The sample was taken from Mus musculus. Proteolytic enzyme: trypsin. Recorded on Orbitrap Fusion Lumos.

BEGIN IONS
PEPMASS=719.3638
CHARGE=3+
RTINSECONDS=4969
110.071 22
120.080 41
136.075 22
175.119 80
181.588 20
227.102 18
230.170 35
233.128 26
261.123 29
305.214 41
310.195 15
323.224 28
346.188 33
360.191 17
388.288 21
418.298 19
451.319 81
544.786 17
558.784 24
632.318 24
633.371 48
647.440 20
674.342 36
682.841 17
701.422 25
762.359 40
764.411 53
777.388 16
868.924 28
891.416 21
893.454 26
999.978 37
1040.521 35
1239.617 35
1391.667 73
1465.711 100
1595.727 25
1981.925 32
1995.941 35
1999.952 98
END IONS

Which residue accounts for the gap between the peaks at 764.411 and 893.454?
They sit 129.043 apart, and that matches glutamate (E) (residue mass 129.043).

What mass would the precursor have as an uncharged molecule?
Take the m/z, subtract 1.00728, multiply what remains by 3, and you get 2155.070 Da.

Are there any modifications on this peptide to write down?
Yes. Mods: a TMTpro tag on the N-terminus.

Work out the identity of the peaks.
* 120.080 = Imm-F
* 136.075 = Imm-Y
* 175.119 = y1
* 227.102 = int. PE
* 233.128 = int. PY-CO
* 261.123 = int. PY
* 305.214 = intact tag
* 346.188 = b3++
* 360.191 = int. PYV
* 558.784 = b7++
* 632.318 = b8++
* 633.371 = y5
* 674.342 = b3-NH3
* 762.359 = b10++
* 764.411 = y6
* 868.924 = y14++
* 893.454 = y7
* 1040.521 = y8
* 1239.617 = y10
* 1465.711 = y12

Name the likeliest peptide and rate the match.
(+304.21)-DRDPEAQFEMPYVVR (0.99)

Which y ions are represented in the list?
y1, y5, y6, y7, y8, y10, y12 and y14.

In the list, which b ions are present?
b3, b7, b8 and b10.

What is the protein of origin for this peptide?
Protein arginine N-methyltransferase 5 (Prmt5, Q8CIG8), residues 491 to 505.

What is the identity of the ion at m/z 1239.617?
At m/z 1239.617: y10, corresponding to the last 10 residues (AQFEMPYVVR), charge 1+.